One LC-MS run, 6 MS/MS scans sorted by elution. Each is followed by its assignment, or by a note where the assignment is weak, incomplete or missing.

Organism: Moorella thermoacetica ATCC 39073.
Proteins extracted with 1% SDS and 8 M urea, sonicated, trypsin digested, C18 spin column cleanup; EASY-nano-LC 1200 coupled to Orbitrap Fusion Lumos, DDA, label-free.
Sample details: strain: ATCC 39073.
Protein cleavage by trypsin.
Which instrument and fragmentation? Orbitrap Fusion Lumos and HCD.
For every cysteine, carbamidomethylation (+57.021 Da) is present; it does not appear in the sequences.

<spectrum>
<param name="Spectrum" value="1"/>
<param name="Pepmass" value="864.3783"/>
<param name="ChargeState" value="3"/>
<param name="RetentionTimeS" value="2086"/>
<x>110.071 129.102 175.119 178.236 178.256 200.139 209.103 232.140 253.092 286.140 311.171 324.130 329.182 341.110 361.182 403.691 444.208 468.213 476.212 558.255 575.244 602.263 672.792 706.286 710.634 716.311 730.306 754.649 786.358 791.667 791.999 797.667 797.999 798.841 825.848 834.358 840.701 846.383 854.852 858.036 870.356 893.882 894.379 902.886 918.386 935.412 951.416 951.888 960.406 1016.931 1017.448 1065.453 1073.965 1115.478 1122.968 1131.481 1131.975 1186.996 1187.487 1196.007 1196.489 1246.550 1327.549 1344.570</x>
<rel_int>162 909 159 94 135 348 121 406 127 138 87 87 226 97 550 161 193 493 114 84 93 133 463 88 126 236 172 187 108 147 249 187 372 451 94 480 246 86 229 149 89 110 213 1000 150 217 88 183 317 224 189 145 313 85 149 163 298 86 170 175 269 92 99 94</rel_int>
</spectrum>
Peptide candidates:
1. AKEN(deam)NIDHAHDFFDESSRDEGR as its M+1 isotope [0.90]
Modified residues: deamidation on N4
Molecular formula: C107H156N34O42
Matched intensity: 74%
Precursor neutral mass: 2590.113 Da (M+1 peak)
What each peak is: 110.071: immonium H; 175.119: y1; 200.139: b2; 209.103: int. HA; 232.140: y2; 253.092: int. DH; 311.171: b3-18; 324.130: int. DHA; 329.182: b3; 361.182: y3; 403.691: y7^2+; 444.208: b4; 468.213: y8^2+; 476.212: y4; 558.255: b5; 672.792: y11^2+; 730.306: y12^2+; 754.649: y19^3+; 786.358: b7; 797.667: y20^3+; 797.999: y20^3+ M+1; 798.841: y13^2+; 825.848: y14-17^2+; 834.358: y14^2+; 858.036: precursor-18^3+; 893.882: y15-18^2+; 894.379: y15-17^2+; 902.886: y15^2+; 918.386: y8-17; 935.412: y8; 951.888: y16-17^2+; 960.406: y16^2+; 1016.931: y17^2+; 1065.453: y18-17^2+; 1073.965: y18^2+; 1115.478: b19^2+; 1122.968: y19-17^2+; 1131.481: y19^2+; 1131.975: y19^2+ M+1; 1186.996: y20-18^2+; 1187.487: y20-17^2+; 1196.007: y20^2+; 1246.550: b11; 1327.549: y11-17; 1344.570: y11

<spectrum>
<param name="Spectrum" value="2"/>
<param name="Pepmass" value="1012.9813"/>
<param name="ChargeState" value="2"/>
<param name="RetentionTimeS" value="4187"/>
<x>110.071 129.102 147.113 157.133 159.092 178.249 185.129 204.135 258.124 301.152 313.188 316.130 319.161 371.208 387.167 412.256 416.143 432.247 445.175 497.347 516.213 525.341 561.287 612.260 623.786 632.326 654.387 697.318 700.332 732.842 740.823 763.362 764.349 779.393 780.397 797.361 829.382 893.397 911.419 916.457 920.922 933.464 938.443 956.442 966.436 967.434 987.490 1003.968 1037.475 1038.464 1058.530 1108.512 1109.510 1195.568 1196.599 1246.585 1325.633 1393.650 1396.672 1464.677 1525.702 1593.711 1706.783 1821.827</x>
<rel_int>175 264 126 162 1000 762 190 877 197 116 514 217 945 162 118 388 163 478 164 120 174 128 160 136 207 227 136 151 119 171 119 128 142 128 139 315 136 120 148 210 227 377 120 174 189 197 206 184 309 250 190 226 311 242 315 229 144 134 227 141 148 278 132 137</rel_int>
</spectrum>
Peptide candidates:
1. IAWEEAEHAAHFAELN(deam)GK as its M+1 isotope [0.90]
Modified residues: deamidation on N16
Molecular formula: C91H130N24O29
Matched intensity: 56%
Precursor neutral mass: 2023.948 Da (M+1 peak)
What each peak is: 110.071: immonium H; 129.102: y1-18; 147.113: y1; 157.133: a2; 159.092: immonium W; 185.129: b2; 204.135: y2; 258.124: int. AW; 301.152: y3-18; 316.130: int. WE; 319.161: y3; 371.208: b3; 387.167: int. AWE; 432.247: y4; 445.175: int. WEE; 516.213: int. AWEE; 561.287: y5; 632.326: y6; 700.332: b6; 779.393: y7; 780.397: y7 M+1; 829.382: b7; 911.419: y16-18^2+; 916.457: y8; 938.443: a8; 966.436: b8; 967.434: b8 M+1; 987.490: y9; 1003.968: precursor-17^2+; 1037.475: b9; 1058.530: y10; 1108.512: b10; 1109.510: b10 M+1; 1821.827: y16-18

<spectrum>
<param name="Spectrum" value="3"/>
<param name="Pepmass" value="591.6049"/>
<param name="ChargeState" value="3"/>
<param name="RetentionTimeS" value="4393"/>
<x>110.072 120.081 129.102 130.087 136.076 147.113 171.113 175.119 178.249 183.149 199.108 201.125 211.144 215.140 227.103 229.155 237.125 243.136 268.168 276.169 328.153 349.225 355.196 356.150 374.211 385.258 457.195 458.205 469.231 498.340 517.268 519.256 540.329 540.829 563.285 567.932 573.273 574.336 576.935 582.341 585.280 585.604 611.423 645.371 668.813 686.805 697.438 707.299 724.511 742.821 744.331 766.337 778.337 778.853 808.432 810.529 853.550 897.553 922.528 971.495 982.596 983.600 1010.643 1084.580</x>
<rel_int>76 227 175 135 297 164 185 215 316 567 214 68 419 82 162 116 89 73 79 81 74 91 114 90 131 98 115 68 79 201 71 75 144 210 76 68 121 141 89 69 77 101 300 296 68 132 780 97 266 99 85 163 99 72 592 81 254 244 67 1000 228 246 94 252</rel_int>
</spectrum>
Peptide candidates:
1. AAVAALTGSQEAVEMMR with a calcium ion in place of two protons (+37.947 Da) (unlocalised) [0.25]
Precursor neutral mass: 1771.793 Da
What each peak is: 175.119: y1; 585.604: precursor-18^3+; 766.337: y14^2+

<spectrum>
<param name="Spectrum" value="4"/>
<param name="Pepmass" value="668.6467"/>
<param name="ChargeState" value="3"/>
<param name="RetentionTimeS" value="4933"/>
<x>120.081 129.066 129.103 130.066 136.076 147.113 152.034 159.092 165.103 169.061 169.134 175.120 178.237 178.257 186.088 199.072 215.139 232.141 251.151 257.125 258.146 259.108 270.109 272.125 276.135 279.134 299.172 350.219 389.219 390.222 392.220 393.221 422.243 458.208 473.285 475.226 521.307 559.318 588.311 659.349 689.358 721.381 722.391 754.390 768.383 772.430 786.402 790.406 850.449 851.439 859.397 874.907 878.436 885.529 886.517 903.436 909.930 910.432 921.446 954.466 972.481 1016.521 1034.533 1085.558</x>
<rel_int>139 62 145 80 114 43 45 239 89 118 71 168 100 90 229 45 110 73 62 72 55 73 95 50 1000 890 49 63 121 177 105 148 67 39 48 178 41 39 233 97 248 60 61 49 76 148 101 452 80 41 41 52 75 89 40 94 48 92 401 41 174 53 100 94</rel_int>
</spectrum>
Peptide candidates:
1. GQAAGDLMITESAAEVFQK, carrying a potassium ion in place of a proton (+37.956 Da) at an undetermined site [0.40]
Precursor neutral mass: 2002.918 Da
What each peak is: 120.081: immonium F; 129.103: y1-18; 147.113: y1; 169.061: b2-17; 186.088: b2; 257.125: b3; 258.146: y2-17; 422.243: y3; 521.307: y4; 721.381: y6; 909.930: y17^2+; 910.432: y17^2+ M+1

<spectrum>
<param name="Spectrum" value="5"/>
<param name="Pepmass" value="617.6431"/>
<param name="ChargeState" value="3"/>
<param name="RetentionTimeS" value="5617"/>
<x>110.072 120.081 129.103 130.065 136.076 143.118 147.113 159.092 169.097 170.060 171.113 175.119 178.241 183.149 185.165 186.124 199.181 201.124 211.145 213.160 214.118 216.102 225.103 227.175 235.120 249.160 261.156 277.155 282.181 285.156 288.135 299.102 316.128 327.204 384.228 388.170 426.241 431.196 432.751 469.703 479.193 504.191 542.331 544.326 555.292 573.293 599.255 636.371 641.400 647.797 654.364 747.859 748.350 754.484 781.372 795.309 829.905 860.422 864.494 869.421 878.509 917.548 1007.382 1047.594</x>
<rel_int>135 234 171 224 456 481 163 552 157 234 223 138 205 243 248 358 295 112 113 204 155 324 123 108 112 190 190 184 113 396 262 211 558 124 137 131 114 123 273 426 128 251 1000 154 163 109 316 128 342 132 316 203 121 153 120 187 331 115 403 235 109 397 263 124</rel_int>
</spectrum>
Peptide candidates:
1. LGSVSIPMDVAAQVVNGR and a calcium ion in place of two protons (+37.947 Da), position not fixed by the fragments [0.30]
Precursor neutral mass: 1849.907 Da
What each peak is: 143.118: a2; 171.113: b2; 175.119: y1; 426.241: b5-18; 544.326: y5; 636.371: b7-18; 647.797: y12^2+; 747.859: y14^2+; 860.422: y17-18^2+; 869.421: y17^2+

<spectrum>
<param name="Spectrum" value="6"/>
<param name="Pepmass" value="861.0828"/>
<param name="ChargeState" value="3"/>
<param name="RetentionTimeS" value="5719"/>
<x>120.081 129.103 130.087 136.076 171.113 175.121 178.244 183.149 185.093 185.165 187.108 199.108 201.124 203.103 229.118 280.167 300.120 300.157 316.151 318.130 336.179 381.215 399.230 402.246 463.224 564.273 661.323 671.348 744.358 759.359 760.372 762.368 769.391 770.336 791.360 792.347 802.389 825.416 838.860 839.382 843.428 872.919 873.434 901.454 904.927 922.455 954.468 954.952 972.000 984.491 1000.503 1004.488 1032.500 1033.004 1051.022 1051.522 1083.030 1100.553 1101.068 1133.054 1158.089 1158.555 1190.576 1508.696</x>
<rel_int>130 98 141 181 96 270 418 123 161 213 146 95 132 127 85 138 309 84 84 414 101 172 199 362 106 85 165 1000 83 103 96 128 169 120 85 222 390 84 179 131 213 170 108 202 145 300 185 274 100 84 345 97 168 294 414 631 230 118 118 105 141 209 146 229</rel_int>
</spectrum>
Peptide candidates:
1. TTDVTGVVNLPEGVEM(ox)VMPGDNIR, carrying a sodium ion in place of a proton (+21.982 Da) at an undetermined site [0.90]
Precursor neutral mass: 2580.227 Da
What each peak is: 175.121: y1; 185.093: b2-18; 203.103: b2; 300.120: b3-18; 316.151: int. TDV; 318.130: b3; 336.179: y6^2+; 402.246: y3; 671.348: y6; 759.359: y14-64^2+; 791.360: y14^2+; 802.389: y7; 839.382: y15-17^2+; 872.919: y16-64^2+; 901.454: y8; 904.927: y16^2+; 922.455: y17-64^2+; 954.468: y17^2+; 984.491: y9-64; 1000.503: y19-64^2+; 1032.500: y19^2+; 1033.004: y19^2+ M+1; 1051.022: y20-64^2+; 1051.522: y20-64^2+ M+1; 1083.030: y20^2+